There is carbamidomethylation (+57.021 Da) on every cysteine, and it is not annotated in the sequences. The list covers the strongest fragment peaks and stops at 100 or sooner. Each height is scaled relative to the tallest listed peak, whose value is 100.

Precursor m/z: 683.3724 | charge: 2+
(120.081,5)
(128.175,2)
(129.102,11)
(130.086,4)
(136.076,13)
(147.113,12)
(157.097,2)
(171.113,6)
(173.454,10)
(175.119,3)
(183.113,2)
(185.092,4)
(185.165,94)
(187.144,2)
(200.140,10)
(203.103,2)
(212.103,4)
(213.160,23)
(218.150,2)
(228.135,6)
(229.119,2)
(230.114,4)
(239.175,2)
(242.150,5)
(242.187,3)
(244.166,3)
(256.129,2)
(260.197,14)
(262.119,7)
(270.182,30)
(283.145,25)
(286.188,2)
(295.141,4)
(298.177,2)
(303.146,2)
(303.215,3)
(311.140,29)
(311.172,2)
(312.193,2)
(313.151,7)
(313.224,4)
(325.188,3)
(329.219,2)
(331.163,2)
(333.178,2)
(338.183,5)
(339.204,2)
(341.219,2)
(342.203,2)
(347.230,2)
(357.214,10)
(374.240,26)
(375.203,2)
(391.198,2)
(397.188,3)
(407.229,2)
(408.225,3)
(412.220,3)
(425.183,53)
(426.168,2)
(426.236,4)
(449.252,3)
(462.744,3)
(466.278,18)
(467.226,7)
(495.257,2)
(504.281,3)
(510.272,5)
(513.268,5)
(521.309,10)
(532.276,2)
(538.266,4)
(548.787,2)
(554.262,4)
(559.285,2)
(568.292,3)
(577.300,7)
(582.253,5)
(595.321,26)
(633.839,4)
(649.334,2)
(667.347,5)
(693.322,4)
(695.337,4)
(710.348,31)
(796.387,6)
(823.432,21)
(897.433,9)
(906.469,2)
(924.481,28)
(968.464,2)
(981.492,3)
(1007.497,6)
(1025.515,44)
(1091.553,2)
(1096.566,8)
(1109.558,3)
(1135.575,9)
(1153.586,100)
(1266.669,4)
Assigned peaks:
y(1)-H2O+ 129.102
y(1)-NH3+ 130.086
imm(Y) 136.076
y(1)+ 147.113
IG internal 171.113
TT-H2O internal 185.092
a(2)+ 185.165
TT internal 203.103
GAT-H2O internal 212.103
b(2)+ 213.160
ID internal 229.119
GAT internal 230.114
IGA internal 242.150
a(3)+ 242.187
b(3)+ 270.182
y(2)-NH3+ 286.188
y(2)+ 303.215
a(4)+ 313.224
GATT internal 331.163
b(4)+ 341.219
y(6)++ 412.220
y(3)-NH3+ 449.252
y(7)++ 462.744
y(3)+ 466.278
y(8)++ 513.268
y(9)++ 548.787
y(10)-H2O++ 568.292
y(10)++ 577.300
y(4)+ 595.321
y(11)++ 633.839
y(5)-NH3+ 693.322
y(5)+ 710.348
y(6)+ 823.432
y(7)-H2O+ 906.469
y(7)+ 924.481
y(9)+ 1096.566
y(10)-H2O+ 1135.575
y(10)+ 1153.586
y(11)+ 1266.669
Call: VIGATTIDEYRK
Confidence in the match: high
Other contenders: none found
Molecular formula: C60H100N16O20; Mass error: +0.2 ppm; Cleavages seen: 11 of 11; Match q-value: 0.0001; From protein: Chaperone protein ClpB (clpB, Q8RHQ8); Protein positions: 308-319; Species: Fusobacterium nucleatum; Measured neutral mass: 1364.730 Da; Residues whose order the peaks leave open: none

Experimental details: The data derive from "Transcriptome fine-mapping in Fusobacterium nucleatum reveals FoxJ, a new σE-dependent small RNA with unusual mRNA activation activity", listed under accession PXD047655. Biological source: Fusobacterium nucleatum subsp. nucleatum ATCC 23726. The sample: strain: ATCC 23726; material: cells; genome: NZ_CP028109.1. The enzyme used for digestion was trypsin. The spectra come from Orbitrap Fusion, and fragmentation was by HCD.